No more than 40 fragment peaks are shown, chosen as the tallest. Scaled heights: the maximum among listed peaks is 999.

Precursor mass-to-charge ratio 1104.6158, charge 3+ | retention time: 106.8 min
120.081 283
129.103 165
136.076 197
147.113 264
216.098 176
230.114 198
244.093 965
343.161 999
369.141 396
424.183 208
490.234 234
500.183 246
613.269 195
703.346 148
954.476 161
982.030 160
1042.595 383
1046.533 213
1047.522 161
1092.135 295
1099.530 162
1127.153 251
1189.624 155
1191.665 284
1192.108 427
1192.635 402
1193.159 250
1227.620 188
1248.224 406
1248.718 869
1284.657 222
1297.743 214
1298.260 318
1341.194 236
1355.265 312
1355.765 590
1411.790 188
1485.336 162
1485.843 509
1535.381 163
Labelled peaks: 147.11 -> y1, 1485.84 -> y14, 1127.15 -> y22 2+, 1191.67 -> y23 2+, 1248.22 -> y24 2+, 1297.74 -> y25 2+, 1355.27 -> y26 2+, 1411.79 -> y27 2+, 1485.34 -> y28 2+, 244.09 -> b2, 343.16 -> b3, 490.23 -> b4, 129.10 -> y1-H2O, 216.10 -> a2, 120.08 -> imm(F), 1248.72 -> y24 2+ M+1, 1355.77 -> y26 2+ M+1
Candidate sequences:
* NEVFLDVIEAVNLLVSANGNVLRSEIVGSIK	0.90
Molecular formula: C147H247N39O47
Calculated monoisotopic mass: 3310.8137 Da
Error: +3.6 ppm
Bonds covered: 10 of 30
Source protein: AP-1 complex subunit mu-1 (Ap1m1, P35585)
Location: 169-199
Protein's organism: Mus musculus
Order not fixed by the main ion series: N1-E2, A10-A17, N18-I30

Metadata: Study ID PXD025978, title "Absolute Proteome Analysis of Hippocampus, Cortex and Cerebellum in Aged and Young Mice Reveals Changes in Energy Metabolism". The sample was prepared from Mus musculus. Recorded for this sample: strain: C57BL/10J; extract: SDS lysate, MED FASP LysC and trypsin digest. enzyme=trypsin. Which instrument and fragmentation? Q Exactive HF and HCD.